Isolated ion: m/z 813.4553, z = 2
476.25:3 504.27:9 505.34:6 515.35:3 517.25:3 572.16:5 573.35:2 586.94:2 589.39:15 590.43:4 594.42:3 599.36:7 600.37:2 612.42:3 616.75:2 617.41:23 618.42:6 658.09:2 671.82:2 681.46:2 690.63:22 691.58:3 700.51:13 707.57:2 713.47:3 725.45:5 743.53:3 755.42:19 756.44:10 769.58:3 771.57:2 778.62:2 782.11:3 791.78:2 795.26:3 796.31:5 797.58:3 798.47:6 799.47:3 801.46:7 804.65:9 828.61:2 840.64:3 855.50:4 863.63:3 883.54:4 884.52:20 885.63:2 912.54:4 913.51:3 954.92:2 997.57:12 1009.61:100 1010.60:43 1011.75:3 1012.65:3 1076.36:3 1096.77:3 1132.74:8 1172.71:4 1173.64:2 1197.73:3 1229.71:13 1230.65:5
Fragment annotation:
y5	517.25
y8	798.47
y9	855.50
y10	912.54
y11	1009.61
y12	1172.71
y13	1229.71
y15^2+	700.51
b6	617.41
b8	771.57
b9	828.61
y6-18	612.42
b6-18	599.36
a6	589.39
parent-18^2+	804.65
b6-18 isotope	600.37
b6 isotope	618.42
y8 isotope	799.47
y10 isotope	913.51
y11 isotope	1010.60
y12 isotope	1173.64
y13 isotope	1230.65
Putative peptide: ILGLGYPGGPAIEAAAR - almost certain
PTMs: none; Formula: C74H120N20O21; Monoisotopic mass: 1624.8937 Da; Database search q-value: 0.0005; Order not shown by the fragments: G3-L4, P10-I12, E13-R17

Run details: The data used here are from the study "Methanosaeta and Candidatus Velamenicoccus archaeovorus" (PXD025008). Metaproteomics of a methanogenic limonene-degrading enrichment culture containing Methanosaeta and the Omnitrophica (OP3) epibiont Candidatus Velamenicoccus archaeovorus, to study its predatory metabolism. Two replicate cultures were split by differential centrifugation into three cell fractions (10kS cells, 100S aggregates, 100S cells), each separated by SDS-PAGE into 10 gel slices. Sample conditions: run type: fraction series; organism: Methanosaeta and Candidatus Velamenicoccus archaeovorus (enrichment culture); material: cells; medium: methanogenic medium with limonene as carbon source; fraction: gel slice 10. Digestion protease: trypsin. Spectra from LTQ Orbitrap Velos, fragmentation method CID. Fragment masses are of low resolution, good to about 0.5 m/z.